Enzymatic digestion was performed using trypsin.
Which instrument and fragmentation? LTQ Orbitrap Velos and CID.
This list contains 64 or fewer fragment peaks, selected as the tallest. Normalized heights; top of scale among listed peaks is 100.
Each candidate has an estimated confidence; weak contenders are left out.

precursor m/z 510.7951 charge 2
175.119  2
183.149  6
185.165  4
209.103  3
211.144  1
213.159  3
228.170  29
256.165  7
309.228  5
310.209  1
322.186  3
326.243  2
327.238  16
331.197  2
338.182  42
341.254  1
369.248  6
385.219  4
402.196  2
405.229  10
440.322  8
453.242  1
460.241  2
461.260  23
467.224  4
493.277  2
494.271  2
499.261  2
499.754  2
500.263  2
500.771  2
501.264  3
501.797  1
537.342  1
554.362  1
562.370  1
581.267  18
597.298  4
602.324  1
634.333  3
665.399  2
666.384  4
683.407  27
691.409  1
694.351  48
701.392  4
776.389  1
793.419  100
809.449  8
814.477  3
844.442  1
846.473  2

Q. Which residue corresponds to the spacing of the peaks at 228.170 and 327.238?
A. That is a gap of 99.068, so it matches valine (V) (residue mass 99.068).

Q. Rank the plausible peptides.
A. VKVINEYR
Confidence in the match: confident, 99%

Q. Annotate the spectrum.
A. 793.419: y6, 694.351: y5, 338.182: y2, 228.170: b2, 683.407: b6, 461.260: y7^2+, 581.267: y4, 327.238: b3, 440.322: b4, 309.228: b3-18, 467.224: y3, 185.165: internal-VI-28, 666.384: b6-17, 213.159: internal-VI, 846.473: b7, 175.119: y1, 665.399: b6-18, 554.362: b5, 341.254: internal-KVI, 211.144: b2-17, 310.209: b3-17, 537.342: b5-17, 776.389: y6-17

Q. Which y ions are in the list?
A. y1, y2, y3, y4, y5, y6 and y7.

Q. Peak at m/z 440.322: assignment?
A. Peak at m/z 440.322, assigned b4: the first 4 residues (VKVI), charge 1+.